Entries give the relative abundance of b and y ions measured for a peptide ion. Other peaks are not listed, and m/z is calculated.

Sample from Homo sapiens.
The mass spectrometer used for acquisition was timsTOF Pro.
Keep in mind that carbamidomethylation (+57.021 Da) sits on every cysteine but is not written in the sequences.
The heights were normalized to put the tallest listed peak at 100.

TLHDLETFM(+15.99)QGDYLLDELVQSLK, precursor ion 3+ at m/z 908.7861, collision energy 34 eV
475.2875 88 y4
616.7844 99 b10(2+)
687.4399 50 y6
702.8087 96 b12(2+)
709.3515 65 b6
810.3992 76 b7
810.9276 26 y14(2+)
897.4244 100 b15(2+)
931.5095 52 y8
957.4677 32 b8
1232.5616 15 b10
1255.6096 47 y21(2+)

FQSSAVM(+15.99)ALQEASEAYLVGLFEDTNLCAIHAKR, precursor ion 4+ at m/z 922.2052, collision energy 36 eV
620.3038 36 b6
838.3763 46 b8
872.9436 69 y15(2+)
922.4778 75 y16(2+)
951.4604 78 b9
979.0198 69 y17(2+)
1082.5887 32 y9
1204.1074 100 y21(2+)
1239.6260 94 y22(2+)

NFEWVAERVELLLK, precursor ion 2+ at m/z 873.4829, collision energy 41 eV
260.1969 54 y2
262.1186 100 b2
373.2809 43 y3
391.1612 52 b3
486.3650 31 y4
577.2405 43 b4
615.4076 6 y5
676.3090 34 b5
714.4760 68 y6
870.5771 33 y7
1070.6569 27 y9
1169.7252 32 y10

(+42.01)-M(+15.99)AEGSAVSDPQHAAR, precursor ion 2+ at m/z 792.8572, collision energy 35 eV
534.1865 93 b5
605.2236 48 b6
881.4224 91 y8
980.4908 100 y9
1051.5280 52 y10

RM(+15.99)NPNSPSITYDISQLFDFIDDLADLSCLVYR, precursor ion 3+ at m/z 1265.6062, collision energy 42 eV
338.1823 77 y2
418.1867 34 b3
437.2507 78 y3
550.3348 55 y4
629.2824 54 b5
710.3654 43 y5
716.3145 66 b6
797.3975 81 y6
900.3992 40 b8
907.9351 57 y15(2+)
910.4815 38 y7
917.4436 73 b16(2+)
1013.4833 43 b9
1025.5084 42 y8
1038.0114 100 y17(2+)
1096.5455 67 y9
1122.0255 38 b19(2+)
1178.5675 97 b20(2+)
1209.6296 74 y10
1293.5945 67 b22(2+)
1350.1365 53 b23(2+)
1385.6550 30 b24(2+)
1392.6212 40 b12
1439.6835 37 y12
1443.1686 54 b25(2+)
1543.2266 26 b27(2+)

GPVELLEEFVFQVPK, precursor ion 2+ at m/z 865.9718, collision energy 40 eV
244.1656 84 y2
383.1925 100 b4
471.2926 38 y4
496.2766 72 b5
618.3610 46 y5
717.4294 73 y6
738.4033 49 b7
864.4978 44 y7
867.4458 34 b8
993.5404 8 y8
1113.5826 50 b10
1235.6670 35 y10
1487.7781 42 b13

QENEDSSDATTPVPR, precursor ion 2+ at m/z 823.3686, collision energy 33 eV
569.3406 100 y5
670.3882 36 y6
741.4254 92 y7
856.4523 30 y8
943.4843 42 y9